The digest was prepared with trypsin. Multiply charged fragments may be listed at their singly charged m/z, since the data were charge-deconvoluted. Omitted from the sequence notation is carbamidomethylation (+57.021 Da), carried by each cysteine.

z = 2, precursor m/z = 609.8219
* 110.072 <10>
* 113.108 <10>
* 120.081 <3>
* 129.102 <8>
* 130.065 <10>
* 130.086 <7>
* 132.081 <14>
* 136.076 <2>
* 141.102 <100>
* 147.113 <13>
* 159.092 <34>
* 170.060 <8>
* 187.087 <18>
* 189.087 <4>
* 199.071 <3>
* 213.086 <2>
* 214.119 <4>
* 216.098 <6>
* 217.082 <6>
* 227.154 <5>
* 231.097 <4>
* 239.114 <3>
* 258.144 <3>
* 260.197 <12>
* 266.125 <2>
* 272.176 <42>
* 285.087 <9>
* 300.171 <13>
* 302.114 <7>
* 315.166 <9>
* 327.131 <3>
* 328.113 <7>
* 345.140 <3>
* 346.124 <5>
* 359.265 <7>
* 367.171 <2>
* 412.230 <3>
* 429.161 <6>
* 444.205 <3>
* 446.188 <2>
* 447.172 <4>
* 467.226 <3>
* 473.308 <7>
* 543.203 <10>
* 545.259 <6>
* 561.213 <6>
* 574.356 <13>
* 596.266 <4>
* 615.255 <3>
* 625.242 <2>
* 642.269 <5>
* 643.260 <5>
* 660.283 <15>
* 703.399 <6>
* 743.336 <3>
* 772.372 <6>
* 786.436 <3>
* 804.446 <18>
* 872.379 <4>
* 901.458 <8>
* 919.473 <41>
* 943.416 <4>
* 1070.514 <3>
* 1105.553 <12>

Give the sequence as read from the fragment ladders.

The neutral mass calculated from the precursor m/z 609.8219 and charge 2+ is 1217.629 Da.

We read the y series from the C-terminus, starting from water plus a proton (19.018):
y1 147.113: +128.095 = K
y2 260.197: +113.084 = L/I
y3 359.265: +99.068 = V
y4 473.308: +114.043 = N
y5 574.356: +101.048 = T
y6 703.399: +129.043 = E
y7 804.446: +101.047 = T
y8 919.473: +115.027 = D
y9 1105.553: +186.080 = W
Subtracting the last y ion from MH+: 113.08 = L/I

IWDTETNVLK, calculated mass 1217.629 Da, is the peptide that was matched. The ladders do not distinguish L from I.

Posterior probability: 0.99
Ions assigned: 147.113 y1, 260.197 y2, 359.265 y3, 473.308 y4, 574.356 y5, 703.399 y6, 804.446 y7, 919.473 y8, 1105.553 y9, 300.171 b2, 129.102 y1-H2O, 130.086 y1-NH3, 786.436 y7-H2O, 901.458 y8-H2O, 272.176 a2, 315.166 int(TNV), 327.131 int(ETN-H2O), 328.113 int(DTE-H2O), 345.140 int(ETN), 346.124 int(DTE), 446.188 int(TETN), 447.172 int(DTET), 159.092 immonium W